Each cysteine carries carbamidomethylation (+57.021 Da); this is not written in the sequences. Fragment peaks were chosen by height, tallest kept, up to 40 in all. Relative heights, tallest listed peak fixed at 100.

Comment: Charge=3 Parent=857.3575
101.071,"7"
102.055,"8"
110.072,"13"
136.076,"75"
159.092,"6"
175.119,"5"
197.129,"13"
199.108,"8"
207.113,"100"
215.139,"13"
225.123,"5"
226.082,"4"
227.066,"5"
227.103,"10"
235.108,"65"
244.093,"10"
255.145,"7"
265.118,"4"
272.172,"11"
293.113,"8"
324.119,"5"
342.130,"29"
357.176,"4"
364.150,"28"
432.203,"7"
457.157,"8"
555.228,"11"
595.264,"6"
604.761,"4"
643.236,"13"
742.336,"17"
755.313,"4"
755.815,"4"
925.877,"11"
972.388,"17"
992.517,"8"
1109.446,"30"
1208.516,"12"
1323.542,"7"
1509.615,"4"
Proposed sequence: AYEIQDPEDWDVHDDFYCPR
Certainty: 0.99
Modified residues: only the fixed ones | Theoretical neutral mass: 2569.0492 Da | Error: +0.6 ppm | Intensity explained: 92% | Bond coverage: 13 of 19 | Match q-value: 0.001 | Protein match: Keratocan (Kera, O35367) | Protein's organism: Mus musculus | Order not fixed by the main ion series: A1-Y2, I4-D6, P7-D9
Explained peaks: imm(Q) 101.071; imm(E) 102.055; imm(H) 110.072; imm(Y) 136.076; imm(W) 159.092; y1+ 175.119; int. PE-CO 199.108; a2+ 207.113; int. PE 227.103; b2+ 235.108; int. QD 244.093; y2-NH3+ 255.145; int. YE-CO 265.118; y2+ 272.172; int. YE 293.113; int. DPE-H2O 324.119; int. DPE 342.130; int. IQD 357.176; b3+ 364.150; y3+ 432.203; int. DPED 457.157; y8++ 555.228; y4+ 595.264; y9++ 604.761; int. PEDWD 643.236; y5+ 742.336; y11++ 755.313; y11++ isotope 755.815; y14++ 925.877; y7+ 972.388; y8+ 1109.446; y9+ 1208.516; y10+ 1323.542; y11+ 1509.615

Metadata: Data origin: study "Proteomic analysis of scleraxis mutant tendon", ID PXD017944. The material is from Mus musculus. Conditions of this sample: material: plantaris tendon; genotype: scleraxis mutant; treatment: mechanical overload; time: 7 days overload; extract: 4 M guanidine-HCl soluble fraction. Digestion of the proteins employed trypsin. Mass spectrometer used: Q Exactive.